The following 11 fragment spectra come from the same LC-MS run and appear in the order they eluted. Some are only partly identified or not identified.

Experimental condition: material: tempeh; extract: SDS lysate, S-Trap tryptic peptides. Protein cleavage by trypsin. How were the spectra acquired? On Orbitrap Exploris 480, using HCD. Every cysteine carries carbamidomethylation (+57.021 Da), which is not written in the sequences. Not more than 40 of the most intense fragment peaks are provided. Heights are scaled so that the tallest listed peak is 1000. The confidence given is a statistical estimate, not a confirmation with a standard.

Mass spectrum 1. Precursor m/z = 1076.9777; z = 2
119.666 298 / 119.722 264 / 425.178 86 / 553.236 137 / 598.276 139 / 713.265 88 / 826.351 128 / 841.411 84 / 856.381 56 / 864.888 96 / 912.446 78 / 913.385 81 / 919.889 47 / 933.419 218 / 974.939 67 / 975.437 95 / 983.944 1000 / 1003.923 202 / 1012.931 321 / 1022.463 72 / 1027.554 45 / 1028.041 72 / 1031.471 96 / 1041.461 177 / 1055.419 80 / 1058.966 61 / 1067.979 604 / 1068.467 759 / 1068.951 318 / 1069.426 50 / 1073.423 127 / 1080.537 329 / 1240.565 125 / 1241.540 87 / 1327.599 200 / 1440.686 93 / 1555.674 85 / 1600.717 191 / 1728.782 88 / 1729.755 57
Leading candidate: AN[Deamidated]THQCLSCPAASRPGCHK
Confidence: high
Close rivals: none
Annotation:
- b4, 425.18
- b5, 553.24
- y5, 598.28
- b6, 713.27
- b7, 826.35
- y7, 841.41
- y15-17^2, 856.38
- y15^2, 864.89
- y8, 912.45
- b8, 913.39
- y16^2, 933.42
- y17-18^2, 974.94
- y17-17^2, 975.44
- y17^2, 983.94
- b18^2, 1003.92
- y18^2, 1041.46
- precursor-18^2, 1067.98
- precursor-17^2, 1068.47
- b9, 1073.42
- y10, 1080.54
- y11, 1240.57
- y12, 1327.60
- y13, 1440.69
- b14, 1555.67
- y14, 1600.72
- y15, 1728.78

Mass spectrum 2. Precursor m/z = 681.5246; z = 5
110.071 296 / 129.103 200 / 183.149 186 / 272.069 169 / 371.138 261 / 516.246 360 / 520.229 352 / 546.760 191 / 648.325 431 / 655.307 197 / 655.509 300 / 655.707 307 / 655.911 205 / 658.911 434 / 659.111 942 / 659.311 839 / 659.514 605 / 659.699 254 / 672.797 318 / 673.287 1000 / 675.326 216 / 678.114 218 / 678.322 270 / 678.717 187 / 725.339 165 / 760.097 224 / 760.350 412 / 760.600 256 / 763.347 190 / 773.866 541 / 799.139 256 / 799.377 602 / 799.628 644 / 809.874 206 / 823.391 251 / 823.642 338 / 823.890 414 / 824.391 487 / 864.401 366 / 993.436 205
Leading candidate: LPGVGGGNN[Deamidated]NKEHAHTTTAPTTATNHPADQHEK
Confidence: very low
Close rivals: LPGVGGGN[Deamidated]NNKEHAHTTTAPTTATNHPADQHEK (very low); LPGVGGGNNN[Deamidated]KEHAHTTTAPTTATNHPADQHEK (very low)
The peaks do not settle the modification site.
Annotation, assuming the first:
- immonium H, 110.07
- y1-18, 129.10
- a2, 183.15
- y14^3, 516.25
- y32^5, 658.91
- y32^5 isotope, 659.11
- y32^5 2nd isotope, 659.31
- y32^5 3rd isotope, 659.51
- precursor-17^5, 678.11
- y13^2, 725.34
- y14^2, 773.87
- y7, 824.39
- b10-17, 864.40

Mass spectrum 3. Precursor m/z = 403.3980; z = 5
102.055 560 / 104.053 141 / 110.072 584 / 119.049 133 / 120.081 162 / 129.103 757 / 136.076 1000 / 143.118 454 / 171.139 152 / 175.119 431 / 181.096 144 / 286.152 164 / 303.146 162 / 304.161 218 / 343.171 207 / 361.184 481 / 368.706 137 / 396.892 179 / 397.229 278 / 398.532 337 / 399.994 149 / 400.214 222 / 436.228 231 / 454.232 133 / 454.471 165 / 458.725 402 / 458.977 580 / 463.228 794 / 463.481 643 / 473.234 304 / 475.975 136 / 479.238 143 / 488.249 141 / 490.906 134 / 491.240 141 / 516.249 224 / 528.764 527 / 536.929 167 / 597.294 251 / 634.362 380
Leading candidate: YREEELHNLRGDGT[Dehydrated]GER
Confidence: very low
Close rivals: YREEELHNLRGD[Dehydrated]GTGER (very low)
The peaks do not settle the modification site.
Annotation, assuming the first:
- immonium E, 102.06
- immonium H, 110.07
- immonium Y, 136.08
- y1, 175.12
- y3^2, 181.10
- y2-18, 286.15
- b2-17, 303.15
- y2, 304.16
- y3-18, 343.17
- y3, 361.18
- y11^3, 398.53
- precursor-17^5, 399.99
- y12^3, 436.23
- y9-17^2, 463.23
- y13^3, 479.24
- y10^2, 528.76
- y11^2, 597.29

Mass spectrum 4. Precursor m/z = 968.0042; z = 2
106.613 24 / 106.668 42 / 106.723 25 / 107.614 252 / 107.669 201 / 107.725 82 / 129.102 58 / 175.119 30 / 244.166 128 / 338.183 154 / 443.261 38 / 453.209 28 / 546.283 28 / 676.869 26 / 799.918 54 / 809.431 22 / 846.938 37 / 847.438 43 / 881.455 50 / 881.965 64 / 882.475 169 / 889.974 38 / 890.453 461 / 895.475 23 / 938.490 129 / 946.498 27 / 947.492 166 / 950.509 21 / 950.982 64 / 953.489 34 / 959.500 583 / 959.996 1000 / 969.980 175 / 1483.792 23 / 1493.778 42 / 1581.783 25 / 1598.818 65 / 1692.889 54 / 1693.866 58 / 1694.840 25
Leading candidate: FNQRSPQLQNLRDYR
Confidence: medium
Close rivals: none
Annotation:
- y1, 175.12
- y2, 338.18
- y3, 453.21
- b4, 546.28
- y7-18, 946.50
- b8-18, 953.49
- precursor-17^2, 959.50
- precursor-17^2 isotope, 960.00

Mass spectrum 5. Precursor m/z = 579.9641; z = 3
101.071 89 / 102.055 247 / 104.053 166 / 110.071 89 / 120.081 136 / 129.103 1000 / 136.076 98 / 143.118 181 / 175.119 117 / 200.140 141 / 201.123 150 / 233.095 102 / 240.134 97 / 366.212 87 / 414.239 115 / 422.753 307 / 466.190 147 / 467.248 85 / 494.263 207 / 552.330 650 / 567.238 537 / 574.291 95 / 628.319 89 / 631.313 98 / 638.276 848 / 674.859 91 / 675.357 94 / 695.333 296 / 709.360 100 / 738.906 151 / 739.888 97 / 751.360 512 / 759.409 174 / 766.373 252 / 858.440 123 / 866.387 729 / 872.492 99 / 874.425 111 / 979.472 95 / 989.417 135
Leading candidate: KMEKELIN[Deamidated]LATMCR
Confidence: high
Close rivals: none
Annotation:
- immonium E, 102.06
- immonium M, 104.05
- y1, 175.12
- internal-TM, 233.10
- y3, 466.19
- b8^2, 494.26
- y4, 567.24
- precursor-17^3, 574.29
- b5-18, 628.32
- y5, 638.28
- y11^2, 675.36
- y6, 751.36
- b6, 759.41
- y7, 866.39
- b7, 872.49
- y8, 979.47

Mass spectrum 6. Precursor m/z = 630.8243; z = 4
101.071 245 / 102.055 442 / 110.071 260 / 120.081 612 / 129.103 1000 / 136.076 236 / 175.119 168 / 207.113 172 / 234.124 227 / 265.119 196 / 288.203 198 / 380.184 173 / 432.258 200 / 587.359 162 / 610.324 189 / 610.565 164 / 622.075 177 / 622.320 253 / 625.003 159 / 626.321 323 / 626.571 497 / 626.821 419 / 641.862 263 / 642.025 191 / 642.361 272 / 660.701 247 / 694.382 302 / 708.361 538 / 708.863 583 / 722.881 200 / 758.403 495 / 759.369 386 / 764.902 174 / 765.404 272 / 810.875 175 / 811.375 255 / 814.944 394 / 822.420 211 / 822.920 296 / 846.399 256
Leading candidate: EYM[Oxidation]TGPVHGIHPLAN[Deamidated]GGGKGLELR
Confidence: low
Close rivals: none
Annotation:
- a1, 102.06
- immonium H, 110.07
- immonium Y, 136.08
- y1, 175.12
- a2, 265.12
- y2, 288.20
- precursor-18^4, 626.32
- precursor-17^4, 626.57
- precursor-17^4 isotope, 626.82
- y13^2, 641.86
- y13^2 isotope, 642.36
- y20^3, 660.70
- y21^3, 694.38
- b16^2, 846.40

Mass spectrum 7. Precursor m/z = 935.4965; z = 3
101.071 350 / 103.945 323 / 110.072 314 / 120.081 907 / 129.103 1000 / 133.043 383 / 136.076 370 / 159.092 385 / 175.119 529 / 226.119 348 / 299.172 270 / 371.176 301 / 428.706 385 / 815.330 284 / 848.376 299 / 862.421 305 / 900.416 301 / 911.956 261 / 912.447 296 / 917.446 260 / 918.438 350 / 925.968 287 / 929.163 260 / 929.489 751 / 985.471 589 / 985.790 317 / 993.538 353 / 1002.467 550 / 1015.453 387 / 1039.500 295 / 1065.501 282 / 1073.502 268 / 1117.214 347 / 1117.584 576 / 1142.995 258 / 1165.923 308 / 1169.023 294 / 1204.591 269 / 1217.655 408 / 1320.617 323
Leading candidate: CPLTVVQSRN[Deamidated]ELDKGIGTIISSPYR
Confidence: low
Close rivals: CPLTVVQ[Deamidated]SRNELDKGIGTIISSPYR (very low)
The peaks do not settle the modification site.
Annotation, assuming the first:
- immonium Q, 101.07
- a1, 133.04
- immonium Y, 136.08
- y1, 175.12
- b3, 371.18
- precursor-18^3, 929.49
- y9, 993.54
- y22^2, 1217.66

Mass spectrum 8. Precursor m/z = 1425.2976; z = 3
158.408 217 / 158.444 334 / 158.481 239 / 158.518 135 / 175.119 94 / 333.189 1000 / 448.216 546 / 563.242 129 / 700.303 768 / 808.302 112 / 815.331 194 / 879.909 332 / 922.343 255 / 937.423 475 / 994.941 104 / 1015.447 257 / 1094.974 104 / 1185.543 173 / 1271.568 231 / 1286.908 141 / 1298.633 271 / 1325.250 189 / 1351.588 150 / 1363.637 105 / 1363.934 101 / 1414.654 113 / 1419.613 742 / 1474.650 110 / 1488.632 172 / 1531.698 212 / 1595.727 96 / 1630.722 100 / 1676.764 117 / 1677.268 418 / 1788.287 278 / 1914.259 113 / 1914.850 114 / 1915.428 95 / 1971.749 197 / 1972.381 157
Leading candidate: VSDDEFN[Deamidated]NYKLVFCPQQAEDDKCGDIGISIDHDDGTR
Confidence: medium
Close rivals: VSDDEFNN[Deamidated]YKLVFCPQQAEDDKCGDIGISIDHDDGTR (very low)
The peaks do not settle the modification site.
Annotation, assuming the first:
- y1, 175.12
- y3, 333.19
- y4, 448.22
- y5, 563.24
- y6, 700.30
- b7, 808.30
- y7, 815.33
- y16^2, 879.91
- b8, 922.34
- y17^2, 937.42
- y18^2, 994.94
- y9, 1015.45
- y20^2, 1094.97
- y11, 1185.54
- y23^2, 1271.57
- y12, 1298.63
- y24^2, 1351.59
- precursor-17^3, 1419.61
- y26^2, 1474.65
- b25^2, 1488.63
- y15, 1630.72
- y29^2, 1676.76
- y29^2 isotope, 1677.27

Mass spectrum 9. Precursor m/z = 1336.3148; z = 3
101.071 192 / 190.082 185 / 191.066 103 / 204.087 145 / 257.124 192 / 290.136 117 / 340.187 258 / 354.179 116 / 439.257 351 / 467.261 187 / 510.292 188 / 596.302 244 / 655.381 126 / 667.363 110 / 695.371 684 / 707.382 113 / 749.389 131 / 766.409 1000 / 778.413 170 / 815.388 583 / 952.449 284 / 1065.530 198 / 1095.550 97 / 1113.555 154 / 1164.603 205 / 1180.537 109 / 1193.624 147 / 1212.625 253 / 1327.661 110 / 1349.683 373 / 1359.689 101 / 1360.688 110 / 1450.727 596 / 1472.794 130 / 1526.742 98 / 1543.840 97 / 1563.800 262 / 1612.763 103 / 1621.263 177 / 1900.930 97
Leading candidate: AGQPIEVAPSYVFLACNQCSSYITGQVLHPN[Deamidated]GGTVVNG via the M+1 peak
Confidence: low
Close rivals: AGQPIEVAPSYVFLACN[Deamidated]QCSSYITGQVLHPNGGTVVN[Deamidated]G (very low); AGQPIEVAPSYVFLACNQ[Deamidated]CSSYITGQVLHPNGGTVVN[Deamidated]G (very low); AGQPIEVAPSYVFLACN[Deamidated]QCSSYITGQVLHPN[Deamidated]GGTVVNG (very low)
Annotation, assuming the first:
- a2, 101.07
- y2, 190.08
- b3, 257.12
- internal-PIE, 340.19
- b4, 354.18
- internal-PIEV, 439.26
- b5, 467.26
- internal-PIEVA, 510.29
- b6, 596.30
- b7, 695.37
- b8-17, 749.39
- b8, 766.41
- y9, 815.39
- y10, 952.45
- y11, 1065.53
- b11-18, 1095.55
- b11, 1113.56
- y12, 1164.60
- b12, 1212.63
- y14, 1349.68
- b13, 1359.69
- b13 isotope, 1360.69
- y15, 1450.73
- b14, 1472.79
- y16, 1563.80
- y19, 1900.93

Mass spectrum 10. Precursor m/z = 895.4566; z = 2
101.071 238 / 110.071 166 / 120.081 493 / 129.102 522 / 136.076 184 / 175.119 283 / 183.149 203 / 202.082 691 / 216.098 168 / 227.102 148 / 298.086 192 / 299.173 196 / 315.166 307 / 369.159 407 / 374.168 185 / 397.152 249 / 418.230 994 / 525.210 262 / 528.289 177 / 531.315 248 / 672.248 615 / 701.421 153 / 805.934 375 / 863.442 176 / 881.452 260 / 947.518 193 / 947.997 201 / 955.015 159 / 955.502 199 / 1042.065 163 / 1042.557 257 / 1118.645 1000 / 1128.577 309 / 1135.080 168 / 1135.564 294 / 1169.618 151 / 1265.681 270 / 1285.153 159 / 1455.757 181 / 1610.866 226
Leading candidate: unidentified

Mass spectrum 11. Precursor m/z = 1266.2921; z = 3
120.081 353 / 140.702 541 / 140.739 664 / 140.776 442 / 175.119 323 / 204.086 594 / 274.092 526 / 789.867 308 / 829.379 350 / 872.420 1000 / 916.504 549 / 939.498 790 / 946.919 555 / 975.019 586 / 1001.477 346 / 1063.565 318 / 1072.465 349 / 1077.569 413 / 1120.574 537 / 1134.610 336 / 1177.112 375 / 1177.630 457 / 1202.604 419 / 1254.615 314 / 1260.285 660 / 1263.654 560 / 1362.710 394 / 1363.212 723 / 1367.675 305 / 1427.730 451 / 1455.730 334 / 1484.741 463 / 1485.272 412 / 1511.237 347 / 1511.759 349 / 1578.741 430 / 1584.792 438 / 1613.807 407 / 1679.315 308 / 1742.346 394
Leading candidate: GKQQEEENEGSN[Deamidated]ILSGFAPEFLKEAFGVNMQIVR
Confidence: medium
Close rivals: none
Annotation:
- immonium F, 120.08
- y1, 175.12
- b7, 829.38
- y8, 916.50
- y16^2, 939.50
- y17^2, 975.02
- y9, 1063.57
- b9, 1072.47
- y20^2, 1120.57
- y10, 1134.61
- y21^2, 1177.11
- precursor-18^3, 1260.29
- y11, 1263.65
- y25^2, 1363.21
- y26^2, 1427.73
- y27^2, 1484.74
- y29^2, 1613.81
- y31^2, 1742.35